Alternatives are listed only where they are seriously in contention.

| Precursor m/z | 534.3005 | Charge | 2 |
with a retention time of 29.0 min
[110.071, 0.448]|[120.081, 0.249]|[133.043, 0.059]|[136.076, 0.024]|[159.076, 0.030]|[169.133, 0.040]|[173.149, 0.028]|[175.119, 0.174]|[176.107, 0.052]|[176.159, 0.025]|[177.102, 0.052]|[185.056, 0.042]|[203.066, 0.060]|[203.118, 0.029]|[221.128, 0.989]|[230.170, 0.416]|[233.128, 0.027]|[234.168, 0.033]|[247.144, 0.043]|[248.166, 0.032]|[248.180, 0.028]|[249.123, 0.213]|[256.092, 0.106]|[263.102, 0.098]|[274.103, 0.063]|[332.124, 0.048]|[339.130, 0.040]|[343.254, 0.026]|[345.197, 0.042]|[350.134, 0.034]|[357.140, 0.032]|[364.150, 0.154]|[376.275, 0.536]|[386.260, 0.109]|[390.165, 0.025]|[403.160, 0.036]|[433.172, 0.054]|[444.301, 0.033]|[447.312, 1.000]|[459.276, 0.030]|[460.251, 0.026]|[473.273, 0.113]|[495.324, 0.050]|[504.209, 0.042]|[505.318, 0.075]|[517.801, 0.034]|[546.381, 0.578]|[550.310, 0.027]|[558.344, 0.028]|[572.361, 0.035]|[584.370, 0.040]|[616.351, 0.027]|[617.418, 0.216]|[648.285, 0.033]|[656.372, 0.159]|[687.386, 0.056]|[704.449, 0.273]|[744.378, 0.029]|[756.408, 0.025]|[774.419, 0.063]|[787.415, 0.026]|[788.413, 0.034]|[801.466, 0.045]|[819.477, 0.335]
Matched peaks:
120.08: imm(F)
159.08: internal SA
185.06: internal DS-H2O
203.07: internal DS
221.13: a2+
230.17: cleaved tag
249.12: b2+
256.09: internal DSA-H2O
263.10: internal FD
274.10: internal DSA
332.12: internal FDS-H2O
350.13: internal FDS
364.15: b3+
376.28: y1+
433.17: b4-H2O+
447.31: y2+
504.21: b5-H2O+
546.38: y3+
617.42: y4+
704.45: y5+
801.47: y6-H2O+
819.48: y6+
Best match: TFDSAVAK(+229.16) (confidence 0.99)
Error: +0.3 ppm
Cleavages seen: 6 of 7
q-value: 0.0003
Protein's organism: Mus musculus

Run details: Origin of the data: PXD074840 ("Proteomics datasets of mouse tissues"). The biological source of the sample is Mus musculus. The sample: strain: C57BL/6N; sex: male and female mixed in TMT set. Peptides were produced with trypsin as the protease. Acquired on Orbitrap Exploris 240 with HCD.